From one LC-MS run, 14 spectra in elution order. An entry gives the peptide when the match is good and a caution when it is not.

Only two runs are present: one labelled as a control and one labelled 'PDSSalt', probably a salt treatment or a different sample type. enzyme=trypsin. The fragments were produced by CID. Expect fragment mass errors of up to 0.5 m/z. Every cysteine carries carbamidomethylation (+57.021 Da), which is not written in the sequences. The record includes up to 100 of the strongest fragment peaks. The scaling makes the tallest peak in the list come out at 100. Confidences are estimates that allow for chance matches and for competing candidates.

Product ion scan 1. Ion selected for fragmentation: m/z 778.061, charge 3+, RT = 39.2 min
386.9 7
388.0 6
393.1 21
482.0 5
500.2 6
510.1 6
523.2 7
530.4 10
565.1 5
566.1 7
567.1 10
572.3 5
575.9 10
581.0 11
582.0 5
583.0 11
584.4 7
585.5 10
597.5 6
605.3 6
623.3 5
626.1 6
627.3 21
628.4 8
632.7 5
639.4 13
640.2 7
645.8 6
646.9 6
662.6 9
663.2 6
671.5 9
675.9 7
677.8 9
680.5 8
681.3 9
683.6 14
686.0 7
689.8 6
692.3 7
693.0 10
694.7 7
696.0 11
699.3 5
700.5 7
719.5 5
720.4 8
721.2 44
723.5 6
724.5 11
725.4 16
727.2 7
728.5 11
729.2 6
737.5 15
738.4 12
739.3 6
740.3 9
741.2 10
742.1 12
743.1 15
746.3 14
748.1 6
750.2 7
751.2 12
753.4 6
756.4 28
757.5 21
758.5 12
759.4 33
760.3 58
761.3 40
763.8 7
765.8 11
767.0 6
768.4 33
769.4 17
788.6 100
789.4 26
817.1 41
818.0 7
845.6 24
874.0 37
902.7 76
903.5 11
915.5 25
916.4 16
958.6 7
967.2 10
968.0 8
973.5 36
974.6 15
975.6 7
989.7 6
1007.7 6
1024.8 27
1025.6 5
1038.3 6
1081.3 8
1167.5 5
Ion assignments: 572.3 y5, 671.5 y6 +V, 627.3 y13++, 740.3 y16++ +PGA, 788.6 y17++ +P, 817.1 y18++ +G, 845.6 y19++ +G, 874.0 y20++ +G, 902.7 y21++ +G, 967.2 y22++ +E, 1024.8 y23++ +D, 1081.3 y24++ +L, 721.2 y24+++, 585.5 b6, 699.3 b8 +GG, 756.4 b9 +G, 760.3 b18++, 724.5 y7-H2O, 725.4 y7-NH3, 681.3 b8-H2O
Putative peptide: AVLDEGGGGPPGAPNGGDAAVATRPK at M+1 [99%]
Theoretical neutral mass: 2330.1615 Da
Share of listed intensity explained: 40%
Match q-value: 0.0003
Stretches of unproven order: A1-V2, P11-A13, P14-D18, A22-K26

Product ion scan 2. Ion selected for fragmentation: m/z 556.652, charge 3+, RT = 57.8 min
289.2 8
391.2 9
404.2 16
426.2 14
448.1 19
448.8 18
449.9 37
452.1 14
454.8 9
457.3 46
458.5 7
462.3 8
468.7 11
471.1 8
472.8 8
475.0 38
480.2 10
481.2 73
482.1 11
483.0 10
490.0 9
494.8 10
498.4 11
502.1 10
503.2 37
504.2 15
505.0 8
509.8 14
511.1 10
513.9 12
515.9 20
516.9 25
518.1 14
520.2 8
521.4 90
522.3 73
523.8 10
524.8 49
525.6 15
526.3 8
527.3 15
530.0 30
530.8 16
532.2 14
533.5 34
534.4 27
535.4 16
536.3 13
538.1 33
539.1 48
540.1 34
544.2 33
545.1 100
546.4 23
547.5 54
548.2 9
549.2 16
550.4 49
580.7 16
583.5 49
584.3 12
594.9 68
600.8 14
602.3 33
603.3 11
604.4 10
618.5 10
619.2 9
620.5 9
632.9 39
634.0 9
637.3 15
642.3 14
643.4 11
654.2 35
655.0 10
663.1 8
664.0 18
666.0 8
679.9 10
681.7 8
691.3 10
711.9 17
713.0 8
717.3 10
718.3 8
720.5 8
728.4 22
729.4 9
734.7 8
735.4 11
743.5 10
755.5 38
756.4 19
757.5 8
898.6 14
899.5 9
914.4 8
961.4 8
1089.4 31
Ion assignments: 289.2 y2 +NR, 404.2 y3 +N[+0.9840], 503.2 y4 +V, 602.3 y5 +V, 457.3 y8++ +PTL, 513.9 y9++ +L, 642.3 b6, 755.5 b7 +L, 583.5 b11++, 632.9 b12++ +V, 504.2 y4 M+1, 603.3 y5 M+1
Putative peptide: RGDVTILPTLVVN[+0.9840]NR [60%]; or RGDVTILPTLVVNN[+0.9840]R [40%]
Positional isomers that this scan does not fully resolve.

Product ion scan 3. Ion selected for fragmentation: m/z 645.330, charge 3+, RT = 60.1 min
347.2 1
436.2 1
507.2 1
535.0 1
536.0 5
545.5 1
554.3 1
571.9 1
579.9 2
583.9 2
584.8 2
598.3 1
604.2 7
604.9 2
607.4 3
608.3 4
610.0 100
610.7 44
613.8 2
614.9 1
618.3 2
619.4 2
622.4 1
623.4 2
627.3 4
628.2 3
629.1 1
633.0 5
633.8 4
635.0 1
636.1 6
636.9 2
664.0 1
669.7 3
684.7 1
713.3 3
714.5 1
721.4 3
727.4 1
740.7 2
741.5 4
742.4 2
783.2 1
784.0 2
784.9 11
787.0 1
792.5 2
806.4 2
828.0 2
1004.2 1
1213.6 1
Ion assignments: 608.3 y6, 721.4 y7 +I, 604.2 y13++, 607.4 b12++
Putative peptide: FTLTTYTAN[+0.9840]GAAITATSTK [85%]
Theoretical neutral mass: 1932.9680 Da
Share of listed intensity explained: 6%
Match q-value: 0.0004
Stretches of unproven order: F1-Y6, T7-A12, T14-K19

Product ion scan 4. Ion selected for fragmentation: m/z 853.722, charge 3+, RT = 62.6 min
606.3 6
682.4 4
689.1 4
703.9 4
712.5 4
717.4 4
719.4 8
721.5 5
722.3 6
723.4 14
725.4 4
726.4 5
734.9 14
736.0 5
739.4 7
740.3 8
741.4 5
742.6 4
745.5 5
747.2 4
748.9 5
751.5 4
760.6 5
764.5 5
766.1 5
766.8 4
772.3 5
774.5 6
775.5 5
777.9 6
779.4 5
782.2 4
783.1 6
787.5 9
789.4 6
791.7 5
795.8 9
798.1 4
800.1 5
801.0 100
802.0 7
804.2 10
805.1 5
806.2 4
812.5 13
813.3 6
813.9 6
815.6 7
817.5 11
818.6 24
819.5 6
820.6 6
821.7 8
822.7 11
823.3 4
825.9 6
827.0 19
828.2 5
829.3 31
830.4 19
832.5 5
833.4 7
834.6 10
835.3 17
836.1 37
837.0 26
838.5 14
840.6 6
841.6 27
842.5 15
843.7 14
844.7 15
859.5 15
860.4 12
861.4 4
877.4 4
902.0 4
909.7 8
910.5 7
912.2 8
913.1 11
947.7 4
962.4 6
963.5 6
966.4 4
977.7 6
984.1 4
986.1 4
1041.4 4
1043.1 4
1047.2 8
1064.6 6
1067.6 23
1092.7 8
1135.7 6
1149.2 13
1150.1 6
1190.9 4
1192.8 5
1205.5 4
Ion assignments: 606.3 y5, 962.4 y8 +NIE, 740.3 b7, 1064.6 b10 +PQV, 1149.2 b22++, 741.4 b7 M+1
Putative peptide: SGFAM[+15.9949]TEPQVASSDATNIECAISR at M+1 [55%]

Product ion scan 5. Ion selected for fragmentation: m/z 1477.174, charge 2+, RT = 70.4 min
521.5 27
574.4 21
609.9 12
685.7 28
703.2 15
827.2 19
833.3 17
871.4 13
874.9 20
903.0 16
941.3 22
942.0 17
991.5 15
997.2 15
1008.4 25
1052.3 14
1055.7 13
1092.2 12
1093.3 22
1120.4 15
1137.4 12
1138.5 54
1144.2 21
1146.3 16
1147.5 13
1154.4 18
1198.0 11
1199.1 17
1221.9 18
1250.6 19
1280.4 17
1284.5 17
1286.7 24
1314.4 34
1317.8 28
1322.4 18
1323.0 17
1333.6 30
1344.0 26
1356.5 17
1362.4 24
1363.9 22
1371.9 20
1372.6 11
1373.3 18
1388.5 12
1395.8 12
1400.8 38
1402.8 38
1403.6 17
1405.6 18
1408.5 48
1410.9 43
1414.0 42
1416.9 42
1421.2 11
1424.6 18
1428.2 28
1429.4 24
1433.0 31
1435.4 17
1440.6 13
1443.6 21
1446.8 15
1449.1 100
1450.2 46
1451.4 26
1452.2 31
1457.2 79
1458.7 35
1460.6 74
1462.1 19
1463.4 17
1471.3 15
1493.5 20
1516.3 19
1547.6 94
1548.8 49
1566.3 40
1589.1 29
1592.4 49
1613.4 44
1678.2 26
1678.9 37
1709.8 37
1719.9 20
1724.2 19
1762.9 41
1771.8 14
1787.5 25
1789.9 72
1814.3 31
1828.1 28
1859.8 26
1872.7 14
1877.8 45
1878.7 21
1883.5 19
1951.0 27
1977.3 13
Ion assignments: 1008.4 y9, 1137.4 y10 +E, 1250.6 y11 +L, 1460.6 y13 +PL, 1547.6 y14 +S, 1789.9 y16 +LE, 574.4 b5, 1405.6 b13, 1120.4 y10-NH3, 1443.6 y13-NH3, 1771.8 y16-H2O, 1859.8 y17-NH3, 1146.3 b11-NH3, 1388.5 b13-NH3, 1147.5 b11-NH3 M+1, 1548.8 y14 M+1
Putative peptide: QMEANQSGETSLESPLLEQDMLTDASK at M+1 [85%]
Theoretical neutral mass: 2951.3376 Da
Share of listed intensity explained: 19%
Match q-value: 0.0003
Stretches of unproven order: Q1-N5, Q6-S11, L12-E13, P15-L16, Q19-K27

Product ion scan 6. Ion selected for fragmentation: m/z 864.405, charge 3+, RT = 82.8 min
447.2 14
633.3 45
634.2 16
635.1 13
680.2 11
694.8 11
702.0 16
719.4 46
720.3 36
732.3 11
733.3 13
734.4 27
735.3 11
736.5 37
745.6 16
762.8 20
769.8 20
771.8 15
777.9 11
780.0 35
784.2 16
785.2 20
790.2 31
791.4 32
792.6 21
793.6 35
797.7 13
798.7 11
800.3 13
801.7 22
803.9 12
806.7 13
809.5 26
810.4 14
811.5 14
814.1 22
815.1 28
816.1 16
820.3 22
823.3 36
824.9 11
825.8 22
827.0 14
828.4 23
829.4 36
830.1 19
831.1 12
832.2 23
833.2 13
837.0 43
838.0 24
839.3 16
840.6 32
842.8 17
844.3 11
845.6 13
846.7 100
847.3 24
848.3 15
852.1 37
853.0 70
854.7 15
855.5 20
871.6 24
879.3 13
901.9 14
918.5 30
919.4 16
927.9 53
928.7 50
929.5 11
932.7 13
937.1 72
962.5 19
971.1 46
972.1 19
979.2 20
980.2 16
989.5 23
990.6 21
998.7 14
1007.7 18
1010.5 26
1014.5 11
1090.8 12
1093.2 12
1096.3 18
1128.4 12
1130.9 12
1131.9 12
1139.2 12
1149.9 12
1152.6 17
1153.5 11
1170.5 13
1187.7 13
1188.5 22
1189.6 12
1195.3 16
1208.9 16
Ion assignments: 719.4 y6, 790.2 y7 +A, 918.5 y8 +Q, 989.5 y9 +A, 702.0 b13++, 745.6 b14++ +S, 937.1 b18++, 1010.5 b19++ +F, 736.5 b14-H2O++, 927.9 b18-H2O++, 1152.6 y21++ or b22++, 919.4 y8 M+1
Putative peptide: VGMPN[+0.9840]GECNEQANSLAQAFNGLLR [55%]; or VGMPNGECNEQAN[+0.9840]SLAQAFNGLLR [10%]; or VGMPNGECN[+0.9840]EQANSLAQAFNGLLR [10%]
Positional isomers that this scan does not fully resolve.

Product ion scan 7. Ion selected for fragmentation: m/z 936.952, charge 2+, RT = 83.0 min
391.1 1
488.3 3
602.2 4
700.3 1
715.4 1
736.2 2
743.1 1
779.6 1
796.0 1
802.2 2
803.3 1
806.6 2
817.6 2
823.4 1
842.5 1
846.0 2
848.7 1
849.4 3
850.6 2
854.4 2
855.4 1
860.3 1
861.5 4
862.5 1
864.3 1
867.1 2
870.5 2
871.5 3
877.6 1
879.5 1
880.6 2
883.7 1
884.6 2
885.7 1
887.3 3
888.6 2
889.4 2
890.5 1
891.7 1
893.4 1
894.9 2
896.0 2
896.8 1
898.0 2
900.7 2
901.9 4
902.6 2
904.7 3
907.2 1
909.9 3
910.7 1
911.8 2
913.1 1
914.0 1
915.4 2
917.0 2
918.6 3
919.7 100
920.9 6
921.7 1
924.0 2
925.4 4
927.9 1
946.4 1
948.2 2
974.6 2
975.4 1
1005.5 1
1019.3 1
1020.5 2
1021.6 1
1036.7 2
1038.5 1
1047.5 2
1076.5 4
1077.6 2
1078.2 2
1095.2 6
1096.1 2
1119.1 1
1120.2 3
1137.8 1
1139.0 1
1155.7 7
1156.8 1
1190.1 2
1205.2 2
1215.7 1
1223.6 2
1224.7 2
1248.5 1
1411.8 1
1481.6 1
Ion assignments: 736.2 y6, 849.4 y7 +L, 1076.5 y10 +GAV, 1077.6 y10 M+1
Putative peptide: FNQASTFGAVLDMVTDR at M+1 [75%]

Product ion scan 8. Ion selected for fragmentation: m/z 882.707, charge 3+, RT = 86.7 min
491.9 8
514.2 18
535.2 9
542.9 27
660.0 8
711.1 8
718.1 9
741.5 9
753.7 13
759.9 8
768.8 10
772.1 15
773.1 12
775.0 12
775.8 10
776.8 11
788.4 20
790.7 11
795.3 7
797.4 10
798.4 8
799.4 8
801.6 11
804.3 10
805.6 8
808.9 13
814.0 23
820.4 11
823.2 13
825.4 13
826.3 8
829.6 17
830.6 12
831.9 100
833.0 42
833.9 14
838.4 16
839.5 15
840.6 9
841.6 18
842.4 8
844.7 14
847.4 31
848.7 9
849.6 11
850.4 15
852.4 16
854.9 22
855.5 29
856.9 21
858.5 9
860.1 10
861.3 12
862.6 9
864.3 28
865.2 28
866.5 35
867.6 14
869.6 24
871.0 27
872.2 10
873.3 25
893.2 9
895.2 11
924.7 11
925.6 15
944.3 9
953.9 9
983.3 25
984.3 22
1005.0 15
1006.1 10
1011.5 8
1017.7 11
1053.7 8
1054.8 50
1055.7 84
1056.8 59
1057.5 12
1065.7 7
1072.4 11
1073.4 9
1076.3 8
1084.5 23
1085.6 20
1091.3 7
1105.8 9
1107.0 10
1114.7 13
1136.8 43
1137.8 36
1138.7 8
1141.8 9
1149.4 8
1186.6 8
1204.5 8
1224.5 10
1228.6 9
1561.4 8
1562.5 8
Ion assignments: 514.2 y4, 741.5 y6 +LN, 1084.5 y9 +PDM, 831.9 y15++, 1005.0 y17++ +CW, 797.4 b6, 983.3 b7 +W, 1224.5 b10 +PGS, 1085.6 y9 M+1
Putative peptide: DYDGWCWPGSSSYPDMLNPEIR at M+1 [90%]
Theoretical neutral mass: 2644.0999 Da
Share of listed intensity explained: 14%
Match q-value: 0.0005
Stretches of unproven order: D1-W5, P8-S10, S11-Y13, P14-M16, L17-N18, P19-R22

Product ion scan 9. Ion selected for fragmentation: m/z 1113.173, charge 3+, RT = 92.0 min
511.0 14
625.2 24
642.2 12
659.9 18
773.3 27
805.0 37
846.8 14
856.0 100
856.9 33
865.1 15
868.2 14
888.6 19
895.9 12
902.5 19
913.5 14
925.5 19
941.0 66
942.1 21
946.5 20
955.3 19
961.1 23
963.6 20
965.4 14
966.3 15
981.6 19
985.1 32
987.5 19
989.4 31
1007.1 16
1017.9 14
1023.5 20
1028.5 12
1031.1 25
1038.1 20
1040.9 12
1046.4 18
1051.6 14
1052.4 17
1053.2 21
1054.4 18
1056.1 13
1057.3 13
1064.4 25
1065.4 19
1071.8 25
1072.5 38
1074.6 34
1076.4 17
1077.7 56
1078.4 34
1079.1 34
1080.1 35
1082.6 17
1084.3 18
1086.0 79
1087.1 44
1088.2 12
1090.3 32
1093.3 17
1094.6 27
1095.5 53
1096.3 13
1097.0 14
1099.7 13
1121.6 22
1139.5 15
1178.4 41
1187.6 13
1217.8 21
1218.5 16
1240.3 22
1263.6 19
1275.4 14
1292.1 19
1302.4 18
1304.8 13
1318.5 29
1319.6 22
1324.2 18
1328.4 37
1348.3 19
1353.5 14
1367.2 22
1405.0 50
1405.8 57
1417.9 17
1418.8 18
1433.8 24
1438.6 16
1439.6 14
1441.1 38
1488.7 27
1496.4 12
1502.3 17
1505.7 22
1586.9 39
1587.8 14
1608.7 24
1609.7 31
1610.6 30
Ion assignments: 773.3 y6, 888.6 y7 +D, 989.4 y8 +T, 1318.5 y11 +PTM, 1433.8 y12 +D, 868.2 y15++ +VDS, 925.5 y16++ +D, 961.1 y17++ +A, 1218.5 y22++, 1275.4 y23++ +I, 1405.0 y25++ +IF, 1502.3 y27++ +PP, 642.2 b6, 902.5 b8 +FI, 1304.8 b12, 1417.9 b13 +I, 1488.7 b14 +A, 1319.6 y11 M+1, 1418.8 b13 M+1
Putative peptide: YGNPPIFITEN[+0.9840]GIADVDSDPTMTDPLDDWK [80%]

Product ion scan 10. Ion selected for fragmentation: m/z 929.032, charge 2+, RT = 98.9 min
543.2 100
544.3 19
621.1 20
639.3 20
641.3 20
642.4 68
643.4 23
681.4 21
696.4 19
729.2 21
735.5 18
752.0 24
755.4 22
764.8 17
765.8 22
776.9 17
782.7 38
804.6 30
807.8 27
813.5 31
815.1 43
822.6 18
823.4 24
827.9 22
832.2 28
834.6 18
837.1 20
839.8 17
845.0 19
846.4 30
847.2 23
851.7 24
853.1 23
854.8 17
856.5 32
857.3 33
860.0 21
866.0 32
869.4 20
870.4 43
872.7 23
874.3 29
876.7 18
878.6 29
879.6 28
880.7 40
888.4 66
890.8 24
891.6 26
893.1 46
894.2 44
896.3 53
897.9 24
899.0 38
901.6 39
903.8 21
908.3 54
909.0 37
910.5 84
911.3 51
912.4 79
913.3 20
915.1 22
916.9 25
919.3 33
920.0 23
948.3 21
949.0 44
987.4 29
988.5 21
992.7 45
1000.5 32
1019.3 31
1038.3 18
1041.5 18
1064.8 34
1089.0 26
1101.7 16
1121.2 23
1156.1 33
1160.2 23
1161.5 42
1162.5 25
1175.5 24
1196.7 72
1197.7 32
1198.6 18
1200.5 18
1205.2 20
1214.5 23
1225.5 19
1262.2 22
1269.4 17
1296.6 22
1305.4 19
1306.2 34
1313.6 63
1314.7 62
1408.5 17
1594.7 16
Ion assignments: 543.2 y5, 642.4 y6 +V, 755.4 y7 +I, 856.5 y8 +T, 987.4 y9 +M, 869.4 b9, 1000.5 b10 +M, 1214.5 b12 +TI, 1313.6 b13 +V, 1296.6 b13-NH3, 919.3 precursor-H2O++, 544.3 y5 M+1, 643.4 y6 M+1, 988.5 y9 M+1, 1314.7 b13 M+1
Putative peptide: NVLATLSAVMTIVPELGK at M+1 [70%]

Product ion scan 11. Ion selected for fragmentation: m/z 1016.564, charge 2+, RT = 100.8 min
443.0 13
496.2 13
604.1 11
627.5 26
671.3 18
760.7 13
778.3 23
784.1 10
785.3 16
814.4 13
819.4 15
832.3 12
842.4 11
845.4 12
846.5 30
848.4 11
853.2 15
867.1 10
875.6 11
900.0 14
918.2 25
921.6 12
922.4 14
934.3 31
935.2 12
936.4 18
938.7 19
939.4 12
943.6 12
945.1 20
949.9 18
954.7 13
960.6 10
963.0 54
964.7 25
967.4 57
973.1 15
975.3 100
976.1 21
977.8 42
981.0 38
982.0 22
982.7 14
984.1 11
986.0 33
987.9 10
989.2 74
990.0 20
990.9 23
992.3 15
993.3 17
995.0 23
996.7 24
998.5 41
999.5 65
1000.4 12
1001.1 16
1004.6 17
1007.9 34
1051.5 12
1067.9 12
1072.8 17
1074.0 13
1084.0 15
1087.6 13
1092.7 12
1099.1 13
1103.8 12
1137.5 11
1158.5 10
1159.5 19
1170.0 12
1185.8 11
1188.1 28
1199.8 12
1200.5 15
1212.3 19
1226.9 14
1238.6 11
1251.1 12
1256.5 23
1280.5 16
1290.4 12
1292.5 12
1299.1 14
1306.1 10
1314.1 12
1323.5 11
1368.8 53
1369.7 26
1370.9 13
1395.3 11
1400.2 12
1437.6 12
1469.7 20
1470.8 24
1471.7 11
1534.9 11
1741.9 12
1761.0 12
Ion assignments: 627.5 y5, 1087.6 y9, 1158.5 y10 +A, 1368.8 y12 +PL, 1469.7 y13 +T, 842.4 y15++ +TI, 934.3 y17++ +AL, 1741.9 b16-H2O, 1369.7 y12 M+1
Putative peptide: YALTITPLAMSLEELLPR at M+1 [45%]

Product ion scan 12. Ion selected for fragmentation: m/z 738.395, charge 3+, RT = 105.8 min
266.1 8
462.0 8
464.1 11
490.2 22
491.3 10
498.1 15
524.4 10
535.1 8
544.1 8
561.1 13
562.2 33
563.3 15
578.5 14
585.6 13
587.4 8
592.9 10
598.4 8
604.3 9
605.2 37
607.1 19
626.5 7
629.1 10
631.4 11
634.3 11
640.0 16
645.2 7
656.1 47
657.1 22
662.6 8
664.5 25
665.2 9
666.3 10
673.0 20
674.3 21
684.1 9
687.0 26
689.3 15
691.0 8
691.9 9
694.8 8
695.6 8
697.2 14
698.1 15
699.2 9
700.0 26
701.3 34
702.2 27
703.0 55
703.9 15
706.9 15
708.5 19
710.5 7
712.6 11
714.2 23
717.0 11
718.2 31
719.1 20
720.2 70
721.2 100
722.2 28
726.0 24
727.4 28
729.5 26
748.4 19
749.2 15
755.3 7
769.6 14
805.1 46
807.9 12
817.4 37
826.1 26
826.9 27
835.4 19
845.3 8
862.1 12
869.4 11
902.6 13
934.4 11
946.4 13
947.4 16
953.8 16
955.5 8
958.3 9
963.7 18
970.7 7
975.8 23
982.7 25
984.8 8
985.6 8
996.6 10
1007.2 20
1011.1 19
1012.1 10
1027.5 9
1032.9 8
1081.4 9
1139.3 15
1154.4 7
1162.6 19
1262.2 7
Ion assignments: 490.2 y4, 605.2 y5 +D, 718.2 y6 +L, 817.4 y7 +V, 946.4 y8 +E, 673.0 y12++, 729.5 y13++ +I, 826.9 y15++ +PP, 562.2 b5, 869.4 b8 +PPI, 1154.4 b11 +LTA, 634.3 b12++ +L, 748.4 b14++ +EV, 805.1 b15++ +L, 963.7 b18++ +DN[+0.9840]S, 544.1 b5-H2O, 1011.1 b19-H2O++, 491.3 y4 M+1, 563.3 b5 M+1
Putative peptide: FDEGLPPILTALEVLDN[+0.9840]SIR [95%]
Theoretical neutral mass: 2212.1627 Da
Share of listed intensity explained: 23%
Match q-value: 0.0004
Stretches of unproven order: F1-L5, L9-A11, N17-S18, I19-R20

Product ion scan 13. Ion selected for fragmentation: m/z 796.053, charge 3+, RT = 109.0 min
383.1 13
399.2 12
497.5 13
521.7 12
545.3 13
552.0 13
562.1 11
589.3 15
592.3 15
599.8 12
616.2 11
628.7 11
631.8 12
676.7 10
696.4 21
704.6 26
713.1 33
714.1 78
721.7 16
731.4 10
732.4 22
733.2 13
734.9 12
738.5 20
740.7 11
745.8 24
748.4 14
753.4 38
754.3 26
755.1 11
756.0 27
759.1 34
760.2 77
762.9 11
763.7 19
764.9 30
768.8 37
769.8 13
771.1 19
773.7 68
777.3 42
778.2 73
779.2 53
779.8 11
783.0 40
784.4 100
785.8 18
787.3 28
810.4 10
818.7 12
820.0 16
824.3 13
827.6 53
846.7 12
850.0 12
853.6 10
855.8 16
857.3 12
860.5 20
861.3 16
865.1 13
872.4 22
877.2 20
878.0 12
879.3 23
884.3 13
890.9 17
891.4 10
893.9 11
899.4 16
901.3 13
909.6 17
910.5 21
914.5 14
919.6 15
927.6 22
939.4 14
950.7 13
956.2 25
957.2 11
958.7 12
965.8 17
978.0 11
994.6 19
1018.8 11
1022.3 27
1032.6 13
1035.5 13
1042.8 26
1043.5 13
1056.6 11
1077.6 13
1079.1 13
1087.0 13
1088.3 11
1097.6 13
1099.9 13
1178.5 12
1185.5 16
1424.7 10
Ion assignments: 589.3 y7, 994.6 y12, 599.8 y14++ +M[+15.9949]G, 771.1 y17++ +QTL, 827.6 y18++ +I, 877.2 y19++ +V, 927.6 y20++ +T, 732.4 b7, 696.4 b13++, 753.4 b15++ +GG, 733.2 b7 M+1
Putative peptide: DATIMTVIQTLM[+15.9949]GGGGSFSSGGPGK at M+1 [60%]

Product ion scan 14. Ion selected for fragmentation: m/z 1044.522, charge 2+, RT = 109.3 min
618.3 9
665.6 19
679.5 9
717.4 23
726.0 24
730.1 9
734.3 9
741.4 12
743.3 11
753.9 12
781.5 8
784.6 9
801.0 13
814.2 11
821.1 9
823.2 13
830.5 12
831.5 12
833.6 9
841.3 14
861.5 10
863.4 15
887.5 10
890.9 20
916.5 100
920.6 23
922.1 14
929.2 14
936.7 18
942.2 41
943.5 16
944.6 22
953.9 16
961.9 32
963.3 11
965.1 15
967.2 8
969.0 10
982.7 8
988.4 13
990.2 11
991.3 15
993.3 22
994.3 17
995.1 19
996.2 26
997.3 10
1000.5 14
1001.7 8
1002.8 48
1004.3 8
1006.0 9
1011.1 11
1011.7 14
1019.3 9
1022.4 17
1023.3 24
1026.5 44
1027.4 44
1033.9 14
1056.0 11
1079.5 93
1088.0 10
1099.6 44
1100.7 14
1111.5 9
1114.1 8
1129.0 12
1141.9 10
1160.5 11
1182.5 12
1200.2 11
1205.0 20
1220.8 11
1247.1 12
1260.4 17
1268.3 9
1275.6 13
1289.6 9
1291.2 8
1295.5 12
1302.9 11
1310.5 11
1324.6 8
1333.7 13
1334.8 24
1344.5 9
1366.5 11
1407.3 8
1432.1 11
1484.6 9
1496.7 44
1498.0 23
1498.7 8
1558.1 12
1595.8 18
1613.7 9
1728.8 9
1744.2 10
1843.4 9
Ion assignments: 717.4 y7, 830.5 y8 +L, 943.5 y9 +L, 1099.6 y11 +GV, 1333.7 y13 +SF, 1496.7 y14 +Y, 1595.8 y15 +V, 841.3 b7, 988.4 b8 +F, 823.2 b7-H2O, 1027.4 b9-H2O, 1100.7 y11 M+1
Putative peptide: ESCDVYSFGVLLLELASGK at M+1 [75%]